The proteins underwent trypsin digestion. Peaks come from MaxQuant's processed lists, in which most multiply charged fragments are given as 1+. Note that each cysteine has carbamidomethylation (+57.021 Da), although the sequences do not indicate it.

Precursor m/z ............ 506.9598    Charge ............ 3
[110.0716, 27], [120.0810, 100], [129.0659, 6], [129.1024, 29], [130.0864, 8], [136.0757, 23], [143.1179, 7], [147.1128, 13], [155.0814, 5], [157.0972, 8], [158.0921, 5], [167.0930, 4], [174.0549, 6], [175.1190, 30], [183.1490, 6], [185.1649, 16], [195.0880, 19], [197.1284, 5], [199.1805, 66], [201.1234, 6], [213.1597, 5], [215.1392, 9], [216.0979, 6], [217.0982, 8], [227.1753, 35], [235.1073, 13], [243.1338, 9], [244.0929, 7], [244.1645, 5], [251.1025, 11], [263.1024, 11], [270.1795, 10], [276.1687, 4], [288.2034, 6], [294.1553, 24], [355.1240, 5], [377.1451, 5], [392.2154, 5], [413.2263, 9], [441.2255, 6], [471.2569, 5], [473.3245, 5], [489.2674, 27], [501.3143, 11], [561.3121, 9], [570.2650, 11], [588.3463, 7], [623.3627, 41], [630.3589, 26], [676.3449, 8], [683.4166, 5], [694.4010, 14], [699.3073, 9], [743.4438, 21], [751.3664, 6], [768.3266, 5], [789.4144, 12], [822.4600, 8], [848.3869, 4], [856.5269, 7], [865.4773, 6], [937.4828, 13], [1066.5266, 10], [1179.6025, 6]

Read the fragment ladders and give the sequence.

For precursor m/z 506.9598 and charge 3+: neutral mass 1517.858 Da.

y series from the C-terminal end, starting value H2O + H+ (19.018):
y1 175.1190: +156.1012 = R
y2 276.1687: +101.0497 = T
y3 413.2263: +137.0576 = H
y5 623.3627: +210.1364 = possibly L/I + P (order not shown)
y6 694.4010: +71.0383 = A
y7 822.4600: +128.0590 = Q
y8 937.4828: +115.0228 = D
y9 1066.5266: +129.0438 = E
y10 1179.6025: +113.0759 = L/I
From the last y ion up to MH+: 339.26 = an unread stretch

Sequence with mass gaps: [339.26 Da]LEDQA[210.1364 Da]HTR. Mass does not tell L from I, so L stands for either.

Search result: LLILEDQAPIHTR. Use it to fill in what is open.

- LLI: calculated 339.252, observed 339.26
- PI: calculated 210.137, observed 210.1364
Calculated mass 1517.857 Da; observed 1517.858 Da.

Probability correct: 0.99
Peak annotations: 199.1805 = a2 | 623.3627 = y5 | 227.1753 = b2 | 175.1190 = y1 | 110.0716 = immonium H | 694.4010 = y6 | 937.4828 = y8 | 1066.5266 = y9 | 413.2263 = y3 | 822.4600 = y7 | 1179.6025 = y10 | 158.0921 = y1-NH3 | 276.1687 = y2